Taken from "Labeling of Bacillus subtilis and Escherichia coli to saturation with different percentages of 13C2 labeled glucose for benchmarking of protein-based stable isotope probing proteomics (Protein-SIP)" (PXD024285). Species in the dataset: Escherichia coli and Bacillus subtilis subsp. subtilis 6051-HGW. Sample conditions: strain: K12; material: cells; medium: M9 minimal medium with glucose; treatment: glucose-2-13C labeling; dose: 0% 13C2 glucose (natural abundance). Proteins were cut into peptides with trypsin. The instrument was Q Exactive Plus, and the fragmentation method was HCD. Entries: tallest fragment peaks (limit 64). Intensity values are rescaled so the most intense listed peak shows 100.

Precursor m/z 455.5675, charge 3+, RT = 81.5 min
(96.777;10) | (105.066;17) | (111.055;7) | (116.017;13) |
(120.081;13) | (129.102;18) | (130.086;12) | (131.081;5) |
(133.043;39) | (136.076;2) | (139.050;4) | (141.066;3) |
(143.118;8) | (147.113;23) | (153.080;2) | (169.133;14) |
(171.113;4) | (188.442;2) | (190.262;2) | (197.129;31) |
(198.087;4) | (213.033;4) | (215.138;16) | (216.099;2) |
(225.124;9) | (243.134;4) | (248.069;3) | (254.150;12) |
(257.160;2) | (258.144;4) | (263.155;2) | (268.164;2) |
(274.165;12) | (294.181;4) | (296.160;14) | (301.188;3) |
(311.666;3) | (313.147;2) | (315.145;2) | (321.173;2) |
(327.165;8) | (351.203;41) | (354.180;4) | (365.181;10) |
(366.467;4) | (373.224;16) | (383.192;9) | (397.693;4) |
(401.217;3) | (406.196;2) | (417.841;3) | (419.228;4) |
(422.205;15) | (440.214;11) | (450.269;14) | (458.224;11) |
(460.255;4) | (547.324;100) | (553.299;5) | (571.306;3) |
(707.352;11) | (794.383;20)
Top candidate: ELASGLSC[Carbamidomethyl]PVGFK
Chance of being right: 0.99
Mods: carbamidomethylation on C8
Chemical formula: C60H97N15O19S
Precursor mass error: +0.1 ppm
Backbone bonds with an ion: 9 of 12
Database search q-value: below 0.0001
From protein: Phospho-2-dehydro-3-deoxyheptonate aldolase, Phe-sensitive (aroG, P0AB92)
Location: 174-186
Organism: Escherichia coli
Neutral mass: 1363.681 Da
Stretches of unproven order: E1-L2, A3-G5
Fragment annotation: 120.08 -> immonium F, 129.10 -> y1-H2O, 130.09 -> y1-NH3, 133.04 -> immonium C(cam), 143.12 -> internal GL-CO, 147.11 -> y1, 169.13 -> internal PV-CO, 171.11 -> internal GL, 197.13 -> internal PV, 198.09 -> internal ASG-H2O, 215.14 -> a2, 216.10 -> internal ASG, 225.12 -> b2-H2O, 243.13 -> b2, 248.07 -> internal SC[Carbamidomethyl], 254.15 -> internal PVG, 258.14 -> internal SGL, 274.17 -> y5 2+, 294.18 -> y2, 296.16 -> b3-H2O, 351.20 -> y3, 354.18 -> y6 2+, 383.19 -> b4-H2O, 397.69 -> y7 2+, 401.22 -> internal PVGF, 440.21 -> b5-H2O, 450.27 -> y4, 458.22 -> b5, 547.32 -> y5, 553.30 -> b6-H2O, 571.31 -> b6, 707.35 -> y6, 794.38 -> y7